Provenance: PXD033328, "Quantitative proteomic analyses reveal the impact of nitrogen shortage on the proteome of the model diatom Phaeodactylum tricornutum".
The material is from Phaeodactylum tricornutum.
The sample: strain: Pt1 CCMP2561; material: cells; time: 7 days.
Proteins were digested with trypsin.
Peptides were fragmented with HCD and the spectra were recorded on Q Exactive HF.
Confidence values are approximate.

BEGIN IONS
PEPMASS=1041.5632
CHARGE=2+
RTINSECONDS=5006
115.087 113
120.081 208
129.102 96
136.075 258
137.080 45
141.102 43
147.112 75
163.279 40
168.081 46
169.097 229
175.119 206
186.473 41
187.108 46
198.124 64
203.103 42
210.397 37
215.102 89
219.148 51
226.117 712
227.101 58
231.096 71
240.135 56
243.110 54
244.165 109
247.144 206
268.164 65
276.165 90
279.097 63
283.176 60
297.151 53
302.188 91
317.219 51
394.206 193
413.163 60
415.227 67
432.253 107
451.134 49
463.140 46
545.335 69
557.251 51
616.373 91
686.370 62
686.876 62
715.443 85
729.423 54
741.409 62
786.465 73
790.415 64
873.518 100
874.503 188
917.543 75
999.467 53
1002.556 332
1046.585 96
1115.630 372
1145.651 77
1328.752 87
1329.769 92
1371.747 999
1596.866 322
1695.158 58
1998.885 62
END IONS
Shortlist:
1. VFAPAPQPEVESTISVAALR	strong
Molecular formula: C94H152N24O29 | Bonds covered: 9 of 19 | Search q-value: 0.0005 | From protein: Uncharacterized protein (PHATRDRAFT_43777, B7FTF6) | Residues: 56-75 | Protein's organism: Phaeodactylum tricornutum | Precursor neutral mass: 2081.112 Da | Order taken from the database: V1-F2, A3-P4, P6-Q7, P8-E9, S12-I14, S15-L19
Peak identities:
  1371.747 y13
  1596.866 y15
  120.081 immonium F
  175.119 y1
  247.144 b2
  394.206 int PAPQ
  1046.585 y10
  616.373 y6
  1145.651 y11
  917.543 y9
  415.227 b4
  790.415 b8-H2O
  686.876 y13²⁺ isotope
  741.409 y14-H2O²⁺
  686.370 y13²⁺
  240.135 int APA
  219.148 a2